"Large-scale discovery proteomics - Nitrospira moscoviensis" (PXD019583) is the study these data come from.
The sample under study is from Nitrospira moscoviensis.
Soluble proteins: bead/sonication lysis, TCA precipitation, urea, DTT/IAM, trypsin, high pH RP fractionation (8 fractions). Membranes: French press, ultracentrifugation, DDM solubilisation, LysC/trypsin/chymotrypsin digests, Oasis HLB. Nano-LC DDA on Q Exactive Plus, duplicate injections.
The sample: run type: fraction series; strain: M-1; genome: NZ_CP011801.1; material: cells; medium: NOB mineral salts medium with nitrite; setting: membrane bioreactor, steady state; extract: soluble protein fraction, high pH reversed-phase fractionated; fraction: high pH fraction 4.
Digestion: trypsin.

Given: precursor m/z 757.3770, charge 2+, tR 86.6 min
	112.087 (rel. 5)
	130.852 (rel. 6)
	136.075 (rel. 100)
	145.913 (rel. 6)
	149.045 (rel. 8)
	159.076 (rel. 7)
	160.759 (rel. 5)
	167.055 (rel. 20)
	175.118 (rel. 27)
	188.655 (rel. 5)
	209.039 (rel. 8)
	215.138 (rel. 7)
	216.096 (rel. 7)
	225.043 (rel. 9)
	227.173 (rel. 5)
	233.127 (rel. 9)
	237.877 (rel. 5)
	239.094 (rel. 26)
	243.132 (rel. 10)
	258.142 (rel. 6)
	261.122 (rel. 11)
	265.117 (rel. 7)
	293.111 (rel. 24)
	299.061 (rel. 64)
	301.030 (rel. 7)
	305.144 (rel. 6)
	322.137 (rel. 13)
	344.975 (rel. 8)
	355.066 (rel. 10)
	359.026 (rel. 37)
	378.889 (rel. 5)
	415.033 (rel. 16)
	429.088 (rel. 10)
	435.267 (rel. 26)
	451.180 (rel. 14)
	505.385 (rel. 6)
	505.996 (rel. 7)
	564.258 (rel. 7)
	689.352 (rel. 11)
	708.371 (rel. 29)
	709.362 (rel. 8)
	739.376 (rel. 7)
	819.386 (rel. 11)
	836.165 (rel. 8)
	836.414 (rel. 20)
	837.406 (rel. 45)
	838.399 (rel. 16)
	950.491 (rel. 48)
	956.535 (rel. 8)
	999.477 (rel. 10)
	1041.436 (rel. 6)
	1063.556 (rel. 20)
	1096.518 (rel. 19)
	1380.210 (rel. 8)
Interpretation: TGYELIESADFLR (confident)
Monoisotopic mass: 1512.7460 Da
Bond coverage: 8 of 12
Species: Nitrospira moscoviensis
Peak annotations:
	112.087 (rel. 5) <imm R-NH3>
	130.852 (rel. 6) <?>
	136.075 (rel. 100) <imm Y>
	145.913 (rel. 6) <?>
	149.045 (rel. 8) <?>
	159.076 (rel. 7) <b2>
	160.759 (rel. 5) <?>
	167.055 (rel. 20) <?>
	175.118 (rel. 27) <y1>
	188.655 (rel. 5) <?>
	209.039 (rel. 8) <?>
	215.138 (rel. 7) <?>
	216.096 (rel. 7) <?>
	225.043 (rel. 9) <?>
	227.173 (rel. 5) <?>
	233.127 (rel. 9) <?>
	237.877 (rel. 5) <?>
	239.094 (rel. 26) <?>
	243.132 (rel. 10) <?>
	258.142 (rel. 6) <?>
	261.122 (rel. 11) <?>
	265.117 (rel. 7) <?>
	293.111 (rel. 24) <?>
	299.061 (rel. 64) <?>
	301.030 (rel. 7) <?>
	305.144 (rel. 6) <?>
	322.137 (rel. 13) <b3>
	344.975 (rel. 8) <?>
	355.066 (rel. 10) <?>
	359.026 (rel. 37) <?>
	378.889 (rel. 5) <?>
	415.033 (rel. 16) <?>
	429.088 (rel. 10) <?>
	435.267 (rel. 26) <y3>
	451.180 (rel. 14) <b4>
	505.385 (rel. 6) <?>
	505.996 (rel. 7) <?>
	564.258 (rel. 7) <b5>
	689.352 (rel. 11) <?>
	708.371 (rel. 29) <y6>
	709.362 (rel. 8) <?>
	739.376 (rel. 7) <?>
	819.386 (rel. 11) <?>
	836.165 (rel. 8) <?>
	836.414 (rel. 20) <?>
	837.406 (rel. 45) <y7>
	838.399 (rel. 16) <?>
	950.491 (rel. 48) <y8>
	956.535 (rel. 8) <?>
	999.477 (rel. 10) <?>
	1041.436 (rel. 6) <?>
	1063.556 (rel. 20) <?>
	1096.518 (rel. 19) <?>
	1380.210 (rel. 8) <?>